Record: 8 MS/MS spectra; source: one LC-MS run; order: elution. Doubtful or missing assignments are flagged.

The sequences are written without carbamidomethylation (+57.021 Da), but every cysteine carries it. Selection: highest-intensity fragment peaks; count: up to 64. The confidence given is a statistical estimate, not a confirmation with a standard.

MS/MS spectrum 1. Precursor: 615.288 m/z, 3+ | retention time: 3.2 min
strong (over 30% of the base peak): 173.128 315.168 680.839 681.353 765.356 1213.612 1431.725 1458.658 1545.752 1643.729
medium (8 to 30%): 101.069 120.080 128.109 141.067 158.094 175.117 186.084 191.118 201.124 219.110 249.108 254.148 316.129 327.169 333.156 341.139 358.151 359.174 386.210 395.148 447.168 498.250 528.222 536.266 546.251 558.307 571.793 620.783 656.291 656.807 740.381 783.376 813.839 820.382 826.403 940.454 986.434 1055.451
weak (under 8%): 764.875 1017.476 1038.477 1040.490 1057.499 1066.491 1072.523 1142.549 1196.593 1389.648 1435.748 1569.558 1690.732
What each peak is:
175.117	y1
1055.451	y9
620.783	y11++
656.291	y12++
1458.658	y13
765.356	y14++
1643.729	y15
201.124	b2
315.168	b3
386.210	b4
158.094	y1-NH3
536.266	y10-H3PO4++
1142.549	y11-H3PO4
571.793	y11-H3PO4++
1213.612	y12-H3PO4
680.839	y13-H3PO4++
1431.725	y14-H3PO4
1545.752	y15-H3PO4
813.839	y15-NH3++
173.128	a2
333.156	NAF internal
120.080	F immonium
Likeliest peptide: SINAFAANAEQS[Phospho]ATGRR
Probability correct: 65%
Alternative assignments: SINAFAANAEQSAT[Phospho]GRR (prob. 35%)
The fragments leave the site open.
Precursor neutral mass: 1842.842 Da

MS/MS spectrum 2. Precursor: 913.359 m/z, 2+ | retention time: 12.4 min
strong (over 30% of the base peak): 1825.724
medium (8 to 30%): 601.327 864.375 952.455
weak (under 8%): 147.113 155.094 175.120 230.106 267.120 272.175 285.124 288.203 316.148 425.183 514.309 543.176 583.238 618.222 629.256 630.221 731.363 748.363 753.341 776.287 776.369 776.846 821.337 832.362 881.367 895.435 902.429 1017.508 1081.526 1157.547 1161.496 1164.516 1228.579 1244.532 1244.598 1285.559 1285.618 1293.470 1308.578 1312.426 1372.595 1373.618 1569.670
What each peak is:
175.120	y1
288.203	y2
601.327	y5
748.363	y6
895.435	y7
952.455	y8
1285.559	y11
1372.595	y12
1312.426	b12
1569.670	y14-H3PO4
776.287	b8-H3PO4
864.375	precursor-H3PO4++
881.367	precursor-CH4SO++
1825.724	precursor
Likeliest peptide: SAS[Phospho]QSGM[Oxidation]EGFM[Oxidation]SPELR
Probability correct: 70%
Alternative assignments: S[Phospho]ASQSGM[Oxidation]EGFM[Oxidation]SPELR (prob. 20%); SASQS[Phospho]GM[Oxidation]EGFM[Oxidation]SPELR (prob. 5%)
The fragments leave the site open.
Precursor neutral mass: 1824.703 Da

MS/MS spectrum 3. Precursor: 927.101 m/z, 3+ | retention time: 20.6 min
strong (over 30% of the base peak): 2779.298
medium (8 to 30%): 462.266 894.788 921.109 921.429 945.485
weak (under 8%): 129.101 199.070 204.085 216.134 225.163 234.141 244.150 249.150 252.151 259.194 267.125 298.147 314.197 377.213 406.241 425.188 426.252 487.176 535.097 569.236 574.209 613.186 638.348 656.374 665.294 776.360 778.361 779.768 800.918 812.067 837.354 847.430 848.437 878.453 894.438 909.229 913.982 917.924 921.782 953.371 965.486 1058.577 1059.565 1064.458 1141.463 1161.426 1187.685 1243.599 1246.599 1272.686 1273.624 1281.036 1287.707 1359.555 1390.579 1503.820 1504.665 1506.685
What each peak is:
234.141	y2
848.437	y8
945.485	y9
1058.577	y10
1503.820	y14
800.918	y15++
913.982	y17++
953.371	b9
917.924	b17++
129.101	y1-H2O
216.134	y2-H2O
199.070	b2-H3PO4
1161.426	b11-H2O
1359.555	b13-H2O
894.438	precursor-H3PO4+++
921.109	precursor-H2O+++
921.429	precursor-NH3+++
2779.298	precursor
Likeliest peptide: ES[Phospho]EPSKSGAPEPTESKLPELAETASK
Probability correct: 60%
Alternative assignments: ESEPS[Phospho]KSGAPEPTESKLPELAETASK (prob. 20%); ESEPSKS[Phospho]GAPEPTESKLPELAETASK (prob. 10%)
The fragments leave the site open.
Precursor neutral mass: 2778.281 Da

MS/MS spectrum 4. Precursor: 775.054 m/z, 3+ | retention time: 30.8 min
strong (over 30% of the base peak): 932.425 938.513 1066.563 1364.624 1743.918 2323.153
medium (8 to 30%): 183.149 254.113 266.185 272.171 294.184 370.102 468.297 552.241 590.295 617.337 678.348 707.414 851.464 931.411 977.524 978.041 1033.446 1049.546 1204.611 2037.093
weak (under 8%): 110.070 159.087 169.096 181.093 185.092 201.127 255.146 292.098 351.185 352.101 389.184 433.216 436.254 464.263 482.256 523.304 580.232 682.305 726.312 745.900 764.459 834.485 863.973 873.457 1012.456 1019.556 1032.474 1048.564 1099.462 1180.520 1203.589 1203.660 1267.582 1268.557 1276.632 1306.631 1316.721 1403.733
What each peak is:
272.171	y2
468.297	y4
707.414	y7
851.464	y9
938.513	y10
1066.563	y11
1316.721	y13
1403.733	y14
745.900	y15++
1743.918	y18
977.524	y20++
370.102	b3
580.232	b5
255.146	y2-NH3
1048.564	y11-H2O
1049.546	y11-NH3
2037.093	y21-H2O
1019.556	y21-NH3++
482.256	b5-H3PO4
552.241	a5
2323.153	precursor
436.254	PAAPV internal
110.070	H immonium
Likeliest peptide: S[Phospho]TTPIPGVSSLHQSSGPAAPVPR
Probability correct: 45%
Alternative assignments: STT[Phospho]PIPGVSSLHQSSGPAAPVPR (prob. 40%); ST[Phospho]TPIPGVSSLHQSSGPAAPVPR (prob. 10%)
The fragments leave the site open.
Precursor neutral mass: 2322.140 Da

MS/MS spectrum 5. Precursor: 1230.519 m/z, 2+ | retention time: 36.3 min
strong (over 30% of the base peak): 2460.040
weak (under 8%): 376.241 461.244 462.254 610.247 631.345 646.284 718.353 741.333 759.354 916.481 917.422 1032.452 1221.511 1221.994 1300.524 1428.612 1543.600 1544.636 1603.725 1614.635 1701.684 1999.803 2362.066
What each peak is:
461.244	y4
631.345	y6
916.481	y9
1428.612	y13
1543.600	y14
1614.635	y15
1701.684	y16
759.354	b8
917.422	b10
1032.452	b11
1999.803	b20
1603.725	y16-H3PO4
741.333	b8-H2O
1221.511	precursor-H2O++
1221.994	precursor-NH3++
2460.040	precursor
Likeliest peptide: GSGEDSLLSADESES[Phospho]PTSGLNAEK
Probability correct: 70%
Alternative assignments: GSGEDSLLSADES[Phospho]ESPTSGLNAEK (prob. 15%)
The fragments leave the site open.
Precursor neutral mass: 2459.023 Da

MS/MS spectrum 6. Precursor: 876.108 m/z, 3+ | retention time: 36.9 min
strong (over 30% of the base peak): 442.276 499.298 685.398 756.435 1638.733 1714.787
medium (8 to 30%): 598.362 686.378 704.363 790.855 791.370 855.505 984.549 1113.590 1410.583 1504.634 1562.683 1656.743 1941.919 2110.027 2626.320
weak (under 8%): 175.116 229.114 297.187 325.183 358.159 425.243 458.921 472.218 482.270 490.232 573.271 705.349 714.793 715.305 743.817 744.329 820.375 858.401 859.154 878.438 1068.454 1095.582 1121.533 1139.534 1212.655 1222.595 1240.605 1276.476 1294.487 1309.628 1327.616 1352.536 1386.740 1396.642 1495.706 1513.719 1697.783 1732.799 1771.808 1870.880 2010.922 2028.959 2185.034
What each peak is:
175.116	y1
1113.590	y10
1386.740	y13
2028.959	y19
598.362	b6
1139.534	b11
1240.605	b12
1327.616	b13
1513.719	b15
1095.582	y10-H2O
2010.922	y19-H2O
1121.533	b11-H2O
1222.595	b12-H2O
1309.628	b13-H2O
1396.642	b14-H2O
1495.706	b15-H2O
2626.320	precursor
Likeliest peptide: ATQALLS[Phospho]SSSITSSVENARQILGGR
Probability correct: 30%
Alternative assignments: ATQALLSS[Phospho]SSITSSVENARQILGGR (prob. 20%); ATQALLSSS[Phospho]SITSSVENARQILGGR (prob. 20%); ATQALLSSSS[Phospho]ITSSVENARQILGGR (prob. 10%)
The fragments leave the site open.
Precursor neutral mass: 2625.302 Da

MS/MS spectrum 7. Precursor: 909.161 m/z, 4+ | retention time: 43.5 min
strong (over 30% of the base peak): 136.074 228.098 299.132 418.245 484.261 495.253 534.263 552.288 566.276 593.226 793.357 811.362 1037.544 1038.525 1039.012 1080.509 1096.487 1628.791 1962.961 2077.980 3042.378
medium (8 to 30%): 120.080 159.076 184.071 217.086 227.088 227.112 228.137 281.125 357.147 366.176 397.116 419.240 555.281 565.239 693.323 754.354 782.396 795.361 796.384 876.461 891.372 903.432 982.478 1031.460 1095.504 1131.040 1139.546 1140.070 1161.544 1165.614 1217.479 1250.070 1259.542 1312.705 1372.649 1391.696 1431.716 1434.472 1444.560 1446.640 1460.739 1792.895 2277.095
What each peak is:
484.261	y4
555.281	y5
1037.544	y11
1165.614	y12
1312.705	y13
1628.791	y16
1962.961	y19
2277.095	y22
159.076	b2
397.116	b4
593.226	b6
1444.560	b15
228.098	b3-H3PO4
299.132	b4-H3PO4
495.253	b6-H3PO4
552.288	b7-H3PO4
1096.487	b13-H3PO4
1259.542	b14-H3PO4
1250.070	b25-H3PO4++
565.239	a6
228.137	LN internal
120.080	F immonium
136.074	Y immonium
Likeliest peptide: TGS[Phospho]APVGPDSSTGYSLNGNYNSDFKPSAGAVAEAHK
Probability correct: 60%
Alternative assignments: T[Phospho]GSAPVGPDSSTGYSLNGNYNSDFKPSAGAVAEAHK (prob. 25%)
The fragments leave the site open.
Precursor neutral mass: 3632.615 Da

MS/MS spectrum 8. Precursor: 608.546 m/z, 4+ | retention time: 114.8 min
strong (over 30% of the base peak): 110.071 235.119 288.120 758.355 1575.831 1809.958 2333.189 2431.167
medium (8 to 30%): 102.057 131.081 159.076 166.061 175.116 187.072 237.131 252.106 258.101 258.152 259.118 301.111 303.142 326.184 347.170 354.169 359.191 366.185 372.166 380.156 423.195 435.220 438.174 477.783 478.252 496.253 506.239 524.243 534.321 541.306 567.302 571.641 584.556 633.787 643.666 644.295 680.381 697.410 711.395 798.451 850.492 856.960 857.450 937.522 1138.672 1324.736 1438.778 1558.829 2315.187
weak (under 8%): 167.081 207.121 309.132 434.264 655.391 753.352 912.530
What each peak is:
175.116	y1
258.152	y4++
159.076	b2
288.120	b3
524.243	b5
758.355	b7
633.787	b12++
697.410	y6-H3PO4
434.264	y8-H3PO4++
477.783	y9-H3PO4++
534.321	y10-H3PO4++
1138.672	y11-H3PO4
1324.736	y13-H3PO4
1438.778	y14-H3PO4
1575.831	y15-H3PO4
856.960	y16-H3PO4++
1809.958	y17-H3PO4
506.239	b5-H2O
753.352	b15-H2O++
131.081	a2
496.253	a5
2431.167	precursor
187.072	GE internal
235.119	HP internal
237.131	VH internal
252.106	HN internal
301.111	NGE internal
309.132	HNG internal
423.195	GEVH internal
438.174	HNGE internal
110.071	H immonium
Likeliest peptide: TGEVHPHHNGEALSGILS[Phospho]PSRR
Probability correct: 90%
Modified residues: phosphorylation on S18 | Precursor neutral mass: 2430.155 Da

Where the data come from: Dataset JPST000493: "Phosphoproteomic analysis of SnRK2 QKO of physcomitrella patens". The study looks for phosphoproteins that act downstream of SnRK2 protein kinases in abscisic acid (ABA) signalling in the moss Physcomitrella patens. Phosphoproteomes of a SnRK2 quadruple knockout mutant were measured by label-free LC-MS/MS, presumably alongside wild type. Experimental condition: organism: Physcomitrella patens. The proteins had been digested by trypsin. Instrument = TripleTOF 5600.